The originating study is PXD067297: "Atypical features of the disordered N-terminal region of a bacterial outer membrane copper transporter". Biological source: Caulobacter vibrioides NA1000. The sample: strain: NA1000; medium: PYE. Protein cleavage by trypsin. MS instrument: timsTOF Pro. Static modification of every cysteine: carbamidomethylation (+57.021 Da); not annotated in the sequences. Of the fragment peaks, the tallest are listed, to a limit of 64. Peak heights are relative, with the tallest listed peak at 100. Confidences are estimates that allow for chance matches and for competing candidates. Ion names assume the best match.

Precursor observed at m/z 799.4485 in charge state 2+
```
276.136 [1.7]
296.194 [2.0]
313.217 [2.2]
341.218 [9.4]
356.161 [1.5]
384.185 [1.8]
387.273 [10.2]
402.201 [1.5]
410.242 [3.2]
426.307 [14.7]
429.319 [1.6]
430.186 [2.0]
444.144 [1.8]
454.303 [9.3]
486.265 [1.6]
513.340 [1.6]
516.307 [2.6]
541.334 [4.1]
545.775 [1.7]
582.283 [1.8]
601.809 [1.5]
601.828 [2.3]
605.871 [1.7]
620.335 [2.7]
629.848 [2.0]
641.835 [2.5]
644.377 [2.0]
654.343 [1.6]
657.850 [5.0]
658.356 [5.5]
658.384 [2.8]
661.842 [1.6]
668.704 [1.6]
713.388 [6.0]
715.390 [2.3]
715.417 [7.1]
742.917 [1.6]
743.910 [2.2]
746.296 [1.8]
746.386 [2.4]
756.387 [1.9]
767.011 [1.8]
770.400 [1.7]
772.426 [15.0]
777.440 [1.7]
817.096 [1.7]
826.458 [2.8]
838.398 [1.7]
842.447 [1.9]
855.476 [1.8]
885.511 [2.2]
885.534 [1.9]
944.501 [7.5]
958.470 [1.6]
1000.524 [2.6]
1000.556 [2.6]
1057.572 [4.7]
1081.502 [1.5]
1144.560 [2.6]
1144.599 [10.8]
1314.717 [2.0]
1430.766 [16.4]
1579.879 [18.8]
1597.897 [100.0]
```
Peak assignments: 341.218 (b4), 387.273 (y3), 426.307 (a5), 454.303 (b5), 513.340 (a6), 516.307 (y4), 541.334 (b6), 620.335 (y12-H2O 2+), 644.377 (y5), 657.850 (y13 2+), 658.356 (y13 2+ iso1), 713.388 (b8), 715.417 (y6), 742.917 (y15 2+), 772.426 (y7), 826.458 (b9), 885.511 (y8), 1000.556 (y9), 1057.572 (y10), 1144.599 (y11), 1314.717 (y13), 1597.897 (prec)
Matches:
1. LGLGLSGDLGAQEIVR [0.99]
PTMs: none
Precursor error: -0.7 ppm
Explained intensity: 65%
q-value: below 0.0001
Order not fixed by the main ion series: G2-L3, I14-R16